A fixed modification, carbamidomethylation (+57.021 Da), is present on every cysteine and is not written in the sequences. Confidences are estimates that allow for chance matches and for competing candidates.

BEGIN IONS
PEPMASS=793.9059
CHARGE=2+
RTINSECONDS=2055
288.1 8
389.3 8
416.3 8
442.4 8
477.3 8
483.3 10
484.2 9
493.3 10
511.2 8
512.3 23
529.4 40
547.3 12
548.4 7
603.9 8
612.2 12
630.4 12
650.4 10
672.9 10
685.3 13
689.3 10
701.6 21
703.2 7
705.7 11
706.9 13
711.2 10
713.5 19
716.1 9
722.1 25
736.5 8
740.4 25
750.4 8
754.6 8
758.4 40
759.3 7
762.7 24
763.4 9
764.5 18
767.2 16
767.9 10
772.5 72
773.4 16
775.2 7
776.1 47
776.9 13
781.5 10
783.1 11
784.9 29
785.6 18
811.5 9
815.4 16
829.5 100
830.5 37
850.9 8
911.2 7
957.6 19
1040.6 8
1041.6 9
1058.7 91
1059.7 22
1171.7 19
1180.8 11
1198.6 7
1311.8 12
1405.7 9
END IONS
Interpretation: DATQITQGPQSAIEK (0.99)
Modified residues: none | Backbone bonds with an ion: 10 of 14 | Protein: Neural cell adhesion molecule L1 (L1CAM, A0A8P0TCY1) | Residues: 691-705 | Protein's organism: Canis lupus
Marked peaks:
- b3, 288.1
- y3, 389.3
- b4, 416.3
- y4-H2O, 442.4
- b5-NH3, 512.3
- b5, 529.4
- y5, 547.3
- b6, 630.4
- y12²⁺, 650.4
- y14²⁺, 736.5
- b7-H2O, 740.4
- y7-H2O, 754.6
- b7, 758.4
- b7 iso1, 759.3
- y7, 772.5
- y7 iso1, 773.4
- parent-H2O²⁺, 784.9
- y8-H2O, 811.5
- b8, 815.4
- y8, 829.5
- y8 iso1, 830.5
- y9, 957.6
- b10, 1040.6
- y10-NH3, 1041.6
- y10, 1058.7
- y10 iso1, 1059.7
- y11, 1171.7
- b12, 1198.6
- b13, 1311.8

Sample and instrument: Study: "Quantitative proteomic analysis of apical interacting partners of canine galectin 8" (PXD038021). In terms of species, the sample is from Canis lupus familiaris. Apical surface biotinylation, GST-galectin 8 incubation, two-step affinity purification, SDS-PAGE with silver stain, band excision, in-gel tryptic digestion, LC-MS/MS on LTQ-Orbitrap Elite. Sample details: treatment: GST-galectin 8 pull-down; extract: apical biotinylation and two-step affinity purification. For digestion, trypsin was used. Which instrument and fragmentation? LTQ Orbitrap Elite and CID. Expect fragment mass errors of up to 0.5 m/z.